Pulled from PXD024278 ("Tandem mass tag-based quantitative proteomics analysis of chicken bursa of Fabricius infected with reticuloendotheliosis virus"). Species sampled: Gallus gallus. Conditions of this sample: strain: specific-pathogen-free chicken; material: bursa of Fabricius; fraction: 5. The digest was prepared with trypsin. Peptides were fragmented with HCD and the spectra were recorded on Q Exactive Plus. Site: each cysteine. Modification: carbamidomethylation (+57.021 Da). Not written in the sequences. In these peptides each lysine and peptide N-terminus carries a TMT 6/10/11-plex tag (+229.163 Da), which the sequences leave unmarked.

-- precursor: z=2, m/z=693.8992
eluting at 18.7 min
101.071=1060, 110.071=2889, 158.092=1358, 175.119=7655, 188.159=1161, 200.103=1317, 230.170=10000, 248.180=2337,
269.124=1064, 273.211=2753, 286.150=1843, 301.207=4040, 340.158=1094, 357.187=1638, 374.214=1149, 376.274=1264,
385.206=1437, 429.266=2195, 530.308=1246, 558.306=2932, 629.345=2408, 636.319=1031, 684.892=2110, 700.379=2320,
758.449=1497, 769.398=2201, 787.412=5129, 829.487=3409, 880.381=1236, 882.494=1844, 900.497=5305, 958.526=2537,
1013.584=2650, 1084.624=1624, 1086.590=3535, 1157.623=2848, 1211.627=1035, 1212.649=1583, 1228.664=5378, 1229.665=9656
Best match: AQEAASLIAQR (99%)
Monoisotopic mass: 1385.7830 Da | Precursor mass error: +0.6 ppm | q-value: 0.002 | From protein: Drebrin like (DBNL, A0A8V0Z2V6) | Residues: 275-285 | Taxon: Gallus gallus | Order not fixed by the main ion series: none
Interpreted peaks:
175.119 y1
374.214 y3
758.449 y7
829.487 y8
958.526 y9
1086.590 y10
301.207 b1
429.266 b2
558.306 b3
629.345 b4
700.379 b5
787.412 b6
900.497 b7
1013.584 b8
1084.624 b9
158.092 y1-NH3
286.150 y2-NH3
357.187 y3-NH3
769.398 b6-H2O
882.494 b7-H2O
273.211 a1
530.308 a3
684.892 prec-H2O^2
200.103 internal AQ
101.071 immonium Q
230.170 cleaved tag